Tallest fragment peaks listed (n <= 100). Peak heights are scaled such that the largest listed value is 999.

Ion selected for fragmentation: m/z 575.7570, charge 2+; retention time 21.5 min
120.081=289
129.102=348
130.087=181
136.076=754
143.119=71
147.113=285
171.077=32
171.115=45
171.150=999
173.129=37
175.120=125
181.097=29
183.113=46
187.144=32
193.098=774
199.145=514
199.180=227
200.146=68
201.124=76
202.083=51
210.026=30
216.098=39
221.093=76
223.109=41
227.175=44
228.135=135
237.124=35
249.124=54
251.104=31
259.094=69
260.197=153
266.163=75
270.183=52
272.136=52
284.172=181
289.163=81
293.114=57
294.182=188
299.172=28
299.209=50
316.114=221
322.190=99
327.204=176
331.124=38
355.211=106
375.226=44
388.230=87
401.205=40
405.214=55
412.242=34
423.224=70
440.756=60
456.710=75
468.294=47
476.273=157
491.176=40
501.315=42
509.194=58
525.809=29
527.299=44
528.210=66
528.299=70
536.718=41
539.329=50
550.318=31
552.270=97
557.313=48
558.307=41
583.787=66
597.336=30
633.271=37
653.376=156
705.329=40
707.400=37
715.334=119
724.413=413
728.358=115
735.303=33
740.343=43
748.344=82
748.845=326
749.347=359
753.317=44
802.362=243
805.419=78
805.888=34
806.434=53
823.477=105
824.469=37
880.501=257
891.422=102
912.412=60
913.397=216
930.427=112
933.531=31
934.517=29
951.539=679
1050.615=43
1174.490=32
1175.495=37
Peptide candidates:
  GYQSYEEFK (99%)
Mods: none; Monoisotopic mass: 1149.4979 Da; Error: +1.4 ppm; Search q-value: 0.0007; Neutral mass: 1149.499 Da
Fragment ions: 147.11 -> y1, 294.18 -> y2, 423.22 -> y3, 552.27 -> y4, 715.33 -> y5, 802.36 -> y6, 930.43 -> y7, 221.09 -> b2, 129.10 -> y1-H2O, 130.09 -> y1-NH3, 405.21 -> y3-H2O, 912.41 -> y7-H2O, 913.40 -> y7-NH3, 456.71 -> y7-H2O++, 193.10 -> a2, 120.08 -> imm(F), 136.08 -> imm(Y)
Looks chimeric with: VVAGVANALAHK (2+), giving 199.15 -> b2, 270.18 -> b3, 284.17 -> y2, 327.20 -> b4, 355.21 -> y3, 468.29 -> y4, 539.33 -> y5, 653.38 -> y6, 724.41 -> y7, 823.48 -> y8, 880.50 -> y9, 951.54 -> y10, 1050.62 -> y11

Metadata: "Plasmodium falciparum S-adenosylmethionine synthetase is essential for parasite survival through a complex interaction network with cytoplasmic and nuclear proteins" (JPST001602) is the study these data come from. Sample conditions: organism: Plasmodium falciparum; strain: NF54; extract: streptavidin pull-down of biotinylated proteins; method: nanoLC-MS/MS Orbitrap Exploris 480 DDA positive mode. The peptides come from proteins digested with trypsin. Fragmentation was carried out by HCD.